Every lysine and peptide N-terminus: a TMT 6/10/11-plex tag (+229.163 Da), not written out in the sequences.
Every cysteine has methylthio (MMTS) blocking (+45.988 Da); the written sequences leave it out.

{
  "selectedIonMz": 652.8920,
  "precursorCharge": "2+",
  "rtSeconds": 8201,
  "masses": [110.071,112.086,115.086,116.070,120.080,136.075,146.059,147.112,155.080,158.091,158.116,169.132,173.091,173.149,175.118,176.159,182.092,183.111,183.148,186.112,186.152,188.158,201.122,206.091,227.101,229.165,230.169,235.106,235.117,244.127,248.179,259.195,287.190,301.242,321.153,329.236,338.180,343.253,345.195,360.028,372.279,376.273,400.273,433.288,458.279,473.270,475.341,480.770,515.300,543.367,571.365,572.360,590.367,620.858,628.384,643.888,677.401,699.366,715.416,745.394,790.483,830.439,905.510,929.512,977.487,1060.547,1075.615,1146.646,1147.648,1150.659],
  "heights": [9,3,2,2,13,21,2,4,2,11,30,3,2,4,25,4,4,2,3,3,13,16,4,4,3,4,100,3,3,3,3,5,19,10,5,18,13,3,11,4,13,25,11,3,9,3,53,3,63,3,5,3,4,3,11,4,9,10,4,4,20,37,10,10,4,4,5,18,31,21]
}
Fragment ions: 376.27 (y1 +K), 475.34 (y2 +V), 590.37 (y3 +D), 677.40 (y4 +S), 790.48 (y5 +L), 287.19 (b1 +G), 515.30 (b3 +VE), 628.38 (b4 +L), 715.42 (b5 +S), 830.44 (b6 +D), 929.51 (b7 +V), 572.36 (y3-H2O), 259.20 (a1), 643.89 (p-H2O^2), 230.17 (tag ion)
Sequences that fit: {"GVELSDVK": "99%"}
PTMs: only the fixed ones
Monoisotopic mass: 1303.7753 Da
Precursor mass error: -4.5 ppm
Matched intensity: 46%
Protein match: Complement component C9 (C9, Q62930)
Neutral mass: 1303.769 Da
Order taken from the database: V2-E3

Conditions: Species in the dataset: Mus musculus and Rattus norvegicus. Digested with trypsin. The measurements were made on Q Exactive HF.